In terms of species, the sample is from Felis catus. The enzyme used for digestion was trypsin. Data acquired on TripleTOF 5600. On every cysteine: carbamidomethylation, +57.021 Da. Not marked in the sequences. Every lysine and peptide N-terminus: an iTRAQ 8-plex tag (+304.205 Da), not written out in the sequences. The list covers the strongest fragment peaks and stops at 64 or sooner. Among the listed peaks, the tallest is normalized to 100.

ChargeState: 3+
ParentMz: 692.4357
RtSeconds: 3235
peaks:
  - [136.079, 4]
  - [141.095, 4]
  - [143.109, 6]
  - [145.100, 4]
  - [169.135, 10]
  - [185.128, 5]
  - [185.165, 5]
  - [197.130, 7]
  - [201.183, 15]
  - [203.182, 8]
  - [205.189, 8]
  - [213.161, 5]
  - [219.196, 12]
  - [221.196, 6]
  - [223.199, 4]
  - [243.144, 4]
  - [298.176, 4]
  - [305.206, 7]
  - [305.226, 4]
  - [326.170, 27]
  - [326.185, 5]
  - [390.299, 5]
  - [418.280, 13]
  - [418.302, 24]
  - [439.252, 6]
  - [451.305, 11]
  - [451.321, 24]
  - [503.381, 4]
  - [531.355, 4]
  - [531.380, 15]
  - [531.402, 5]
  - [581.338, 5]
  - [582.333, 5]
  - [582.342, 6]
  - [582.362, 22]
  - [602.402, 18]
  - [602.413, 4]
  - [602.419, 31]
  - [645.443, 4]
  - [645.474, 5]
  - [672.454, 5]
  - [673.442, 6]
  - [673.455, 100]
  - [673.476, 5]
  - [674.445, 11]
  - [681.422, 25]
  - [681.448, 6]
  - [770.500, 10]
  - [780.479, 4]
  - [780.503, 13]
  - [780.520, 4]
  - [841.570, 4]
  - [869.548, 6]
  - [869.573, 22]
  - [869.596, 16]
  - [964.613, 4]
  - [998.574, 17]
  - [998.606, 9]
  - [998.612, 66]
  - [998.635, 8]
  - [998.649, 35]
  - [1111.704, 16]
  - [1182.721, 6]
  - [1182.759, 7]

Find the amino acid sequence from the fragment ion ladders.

The precursor is at m/z 692.4357, its charge is 3+, and its neutral mass is 2074.285 Da.

For the y series, read from the C-terminus and start from water plus a proton (19.018):
y1 451.321: +432.303 = K(+304.21)
y2 582.362: +131.041 = M
y3 681.422: +99.060 = V
y4 780.503: +99.081 = V
y6 964.613: +184.110 = a gap that could be A + L/I
Whole peptide (MH+) minus the last y ion: 1110.68 = an unresolved gap

The b series is read from the N-terminus and starts from a proton (1.007):
b1 418.302: +417.295 = L/I with the terminal +304.21
b2 531.380: +113.078 = L/I
b3 602.419: +71.039 = A
b4 673.455: +71.036 = A
b5 770.500: +97.045 = P
b6 869.573: +99.073 = V
b7 998.612: +129.039 = E
b8 1111.704: +113.092 = L/I

What the steps support is LLAAPVEL{184.110}VVMK; they leave the rest open. L = Leu or Ile.

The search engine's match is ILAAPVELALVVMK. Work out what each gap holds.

The gap of 184.110 is AL, calculated 184.121.
The whole peptide comes to 2074.305 Da, against 2074.285 measured.

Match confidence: confident, 99%
Identified fragments:
b(4): 673.455
b(7): 998.612
b(3): 602.419
int(PVE): 326.170
y(3): 681.422
y(1): 451.321
b(1): 418.302
y(2): 582.362
b(6): 869.573
b(8): 1111.704
b(2): 531.380
y(4): 780.503
b(5): 770.500
int(PV-CO): 169.135
int(PV): 197.130
int(PVEL): 439.252
b(9): 1182.721
int(LV): 213.161
a(1): 390.299
int(LV-CO): 185.165
int(LA): 185.128
a(2): 503.381
y(6): 964.613